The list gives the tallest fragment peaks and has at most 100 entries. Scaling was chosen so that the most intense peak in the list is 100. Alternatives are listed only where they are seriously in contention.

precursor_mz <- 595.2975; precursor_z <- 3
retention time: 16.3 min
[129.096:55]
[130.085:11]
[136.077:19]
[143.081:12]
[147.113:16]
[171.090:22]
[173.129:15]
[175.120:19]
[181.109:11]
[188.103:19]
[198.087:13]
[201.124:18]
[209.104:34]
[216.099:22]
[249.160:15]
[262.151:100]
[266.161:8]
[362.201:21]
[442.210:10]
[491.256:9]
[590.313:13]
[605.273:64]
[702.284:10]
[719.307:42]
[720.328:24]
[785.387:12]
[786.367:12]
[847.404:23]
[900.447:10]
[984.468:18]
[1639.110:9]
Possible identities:
1. NTVEKDIHKNPMDSR	0.99
Elemental formula: C73H122N24O26S; Theoretical neutral mass: 1782.8683 Da; Precursor mass error: +1.3 ppm; Intensity explained: 56%; Backbone bonds with an ion: 7 of 14; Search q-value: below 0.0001; From protein: DNA-directed RNA polymerase subunit beta (rpoB, Q04IK6)
Fragment annotation: int TV-CO 173.129; y_1 175.120; a_2 188.103; b_2-H2O 198.087; int TV 201.124; b_2 216.099; y_2 262.151; int HK 266.161; b_10++ 590.313; y_5 605.273; y_6-NH3 702.284; y_6 719.307; y_7 847.404; y_8 984.468

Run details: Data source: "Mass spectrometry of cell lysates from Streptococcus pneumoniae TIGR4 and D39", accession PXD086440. Organisms in this study: Streptococcus pneumoniae TIGR4 and Streptococcus pneumoniae D39. Proteolytic enzyme: trypsin. Data acquired on Q Exactive HF.